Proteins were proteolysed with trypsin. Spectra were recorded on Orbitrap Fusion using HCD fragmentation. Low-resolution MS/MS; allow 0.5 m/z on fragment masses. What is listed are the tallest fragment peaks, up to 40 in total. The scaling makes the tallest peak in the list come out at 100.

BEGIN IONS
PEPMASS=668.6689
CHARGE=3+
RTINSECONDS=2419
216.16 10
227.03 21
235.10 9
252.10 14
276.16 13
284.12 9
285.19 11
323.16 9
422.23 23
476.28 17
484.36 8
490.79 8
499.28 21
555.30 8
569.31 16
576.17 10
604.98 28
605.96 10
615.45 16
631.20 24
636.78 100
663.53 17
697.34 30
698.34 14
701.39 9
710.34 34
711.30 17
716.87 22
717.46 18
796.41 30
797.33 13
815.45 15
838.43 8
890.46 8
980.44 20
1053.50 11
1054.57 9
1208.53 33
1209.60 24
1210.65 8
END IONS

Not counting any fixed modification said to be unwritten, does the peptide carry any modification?
None.

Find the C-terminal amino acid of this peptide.
Histidine (H)

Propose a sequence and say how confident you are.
{"HNAVFQVPDASKPEGTVAH": "99%"}

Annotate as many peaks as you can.
710.34 = y7 | 1208.53 = y12 | 697.34 = b6 | 796.41 = b7 | 604.98 = y12++ | 1209.60 = y12 isotope | 422.23 = b4 | 227.03 = y2 | 711.30 = y7 isotope | 569.31 = b5 | 252.10 = b2 | 698.34 = b6 isotope | 797.33 = b7 isotope | 285.19 = b5++ | 235.10 = b2-NH3 | 323.16 = b3 | 484.36 = y5 | 838.43 = y8 | 555.30 = y16-H2O+++

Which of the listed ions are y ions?
y2, y5, y7, y8 and y12.

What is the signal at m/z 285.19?
m/z 285.19 is identified as b5++, representing the first 5 residues (HNAVF), charge 2+.

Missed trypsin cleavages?
No missed sites.

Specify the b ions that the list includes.
b2, b3, b4, b5, b6 and b7.